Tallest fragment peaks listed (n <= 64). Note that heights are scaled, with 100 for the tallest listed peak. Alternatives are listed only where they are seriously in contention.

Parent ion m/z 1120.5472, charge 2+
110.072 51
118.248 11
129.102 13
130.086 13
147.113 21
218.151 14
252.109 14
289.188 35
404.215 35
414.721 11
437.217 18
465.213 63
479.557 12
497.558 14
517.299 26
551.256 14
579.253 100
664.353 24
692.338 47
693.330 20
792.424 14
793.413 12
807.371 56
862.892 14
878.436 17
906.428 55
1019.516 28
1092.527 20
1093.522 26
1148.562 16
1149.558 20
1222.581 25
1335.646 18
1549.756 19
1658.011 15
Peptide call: [Formyl]-LGEHNINVLEGNEQFVNSAK [40%]; or something else [60%]
Peak identities:
110.072 51 imm. H
118.248 11 ?
129.102 13 y1-H2O
130.086 13 y1-NH3
147.113 21 y1
218.151 14 y2
252.109 14 internal HN
289.188 35 ?
404.215 35 ?
414.721 11 ?
437.217 18 a4
465.213 63 b4
479.557 12 ?
497.558 14 ?
517.299 26 ?
551.256 14 a5
579.253 100 b5
664.353 24 ?
692.338 47 b6
693.330 20 ?
792.424 14 ?
793.413 12 y7
807.371 56 ?
862.892 14 ?
878.436 17 ?
906.428 55 ?
1019.516 28 ?
1092.527 20 ?
1093.522 26 y10
1148.562 16 ?
1149.558 20 ?
1222.581 25 y11
1335.646 18 y12
1549.756 19 ?
1658.011 15 ?

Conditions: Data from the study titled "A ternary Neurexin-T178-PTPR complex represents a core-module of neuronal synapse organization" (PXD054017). Organisms in this study: Mus musculus and Rattus norvegicus. The sample was digested using trypsin.